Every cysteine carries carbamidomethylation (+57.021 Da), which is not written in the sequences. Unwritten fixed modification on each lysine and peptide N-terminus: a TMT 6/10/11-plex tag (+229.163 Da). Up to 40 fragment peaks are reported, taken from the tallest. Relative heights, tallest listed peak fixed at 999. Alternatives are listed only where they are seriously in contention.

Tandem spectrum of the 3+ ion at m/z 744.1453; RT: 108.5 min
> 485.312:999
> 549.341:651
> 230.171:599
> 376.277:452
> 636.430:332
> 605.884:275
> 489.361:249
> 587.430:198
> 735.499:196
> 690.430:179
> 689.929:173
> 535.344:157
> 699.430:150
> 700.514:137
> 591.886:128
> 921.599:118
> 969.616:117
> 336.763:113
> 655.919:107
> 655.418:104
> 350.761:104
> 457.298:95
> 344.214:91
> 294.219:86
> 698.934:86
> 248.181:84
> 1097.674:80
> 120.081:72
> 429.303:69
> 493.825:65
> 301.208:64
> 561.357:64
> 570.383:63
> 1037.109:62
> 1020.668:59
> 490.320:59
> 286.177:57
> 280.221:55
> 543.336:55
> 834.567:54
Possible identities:
1. KIPGDQIVSVVFIK, 99%
Modified residues: only the fixed ones | Chemical formula: C97[13C]12H183N20[15N]3O25 | Monoisotopic mass: 2229.4069 Da | Mass error: +3.2 ppm | Cleavages seen: 11 of 13 | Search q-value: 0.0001 | Protein: Basement membrane-specific heparan sulfate proteoglycan core protein (Hspg2, Q05793) | Residues: 125-138 | Species: Mus musculus | Neutral mass: 2229.414 Da | Order not fixed by the main ion series: P3-D5
Ions assigned: 120.081 -> imm(F) | 230.171 -> tag ion | 286.177 -> VSV internal | 294.219 -> b1++ | 350.761 -> b2++ | 376.277 -> y1 | 485.312 -> b5++ | 489.361 -> y2 | 549.341 -> b6++ | 587.430 -> b1 | 605.884 -> b7++ | 636.430 -> y3 | 655.418 -> b8++ | 655.919 -> b8++ isotope | 689.929 -> b9-H2O++ | 690.430 -> b9-H2O++ isotope | 698.934 -> b9++ | 700.514 -> b2 | 735.499 -> y4 | 834.567 -> y5 | 921.599 -> y6 | 969.616 -> b5 | 1020.668 -> y7 | 1097.674 -> b6

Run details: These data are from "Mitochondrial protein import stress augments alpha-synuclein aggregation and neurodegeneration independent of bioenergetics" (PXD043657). Sample organism: Mus musculus. Sample conditions: material: spinal cord, Triton X-100 insoluble fraction; extract: 0.5% Triton X-100 insoluble fraction. Enzyme used for proteolysis: trypsin. Mass spectrometer: Orbitrap Fusion Lumos.